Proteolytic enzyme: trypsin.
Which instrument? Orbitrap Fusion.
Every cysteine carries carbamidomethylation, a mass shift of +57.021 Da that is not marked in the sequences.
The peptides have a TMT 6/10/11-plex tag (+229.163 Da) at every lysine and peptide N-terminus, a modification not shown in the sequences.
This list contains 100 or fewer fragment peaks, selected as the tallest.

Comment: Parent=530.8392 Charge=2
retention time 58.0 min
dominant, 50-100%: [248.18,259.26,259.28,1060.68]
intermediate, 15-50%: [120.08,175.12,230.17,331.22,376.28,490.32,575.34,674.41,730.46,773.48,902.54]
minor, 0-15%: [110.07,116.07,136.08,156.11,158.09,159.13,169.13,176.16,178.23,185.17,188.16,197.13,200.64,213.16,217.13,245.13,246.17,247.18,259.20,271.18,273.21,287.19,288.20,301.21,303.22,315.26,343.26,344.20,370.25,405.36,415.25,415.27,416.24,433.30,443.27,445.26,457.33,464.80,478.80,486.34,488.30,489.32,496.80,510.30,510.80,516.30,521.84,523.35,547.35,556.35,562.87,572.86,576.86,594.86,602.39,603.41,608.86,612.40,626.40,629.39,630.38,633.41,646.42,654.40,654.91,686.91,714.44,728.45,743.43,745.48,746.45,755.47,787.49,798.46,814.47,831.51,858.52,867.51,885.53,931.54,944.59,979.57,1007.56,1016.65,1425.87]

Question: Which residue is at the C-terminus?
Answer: Arginine, written R.

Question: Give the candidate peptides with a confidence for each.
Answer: TPFVVIR, probability 0.99

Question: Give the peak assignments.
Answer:
* 120.08 = imm. F
* 158.09 = y1-NH3
* 175.12 = y1
* 230.17 = tag ion
* 271.18 = y2-NH3
* 288.20 = y2
* 303.22 = a1
* 331.22 = b1
* 344.20 = int(PFV)
* 370.25 = y3-NH3
* 443.27 = int(PFVV)
* 486.34 = y4
* 521.84 = prec-H2O++
* 547.35 = a3
* 556.35 = int(PFVVI)
* 575.34 = b3
* 633.41 = y5
* 646.42 = a4
* 674.41 = b4
* 730.46 = y6
* 745.48 = a5
* 755.47 = b5-H2O
* 773.48 = b5
* 1060.68 = prec

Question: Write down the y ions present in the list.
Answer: y1, y2, y4, y5 and y6.

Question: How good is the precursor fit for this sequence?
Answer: The calculated m/z is 530.8395, so the error is -0.5 ppm.

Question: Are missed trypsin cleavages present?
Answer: None were missed.

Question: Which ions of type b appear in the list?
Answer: b1, b3, b4 and b5.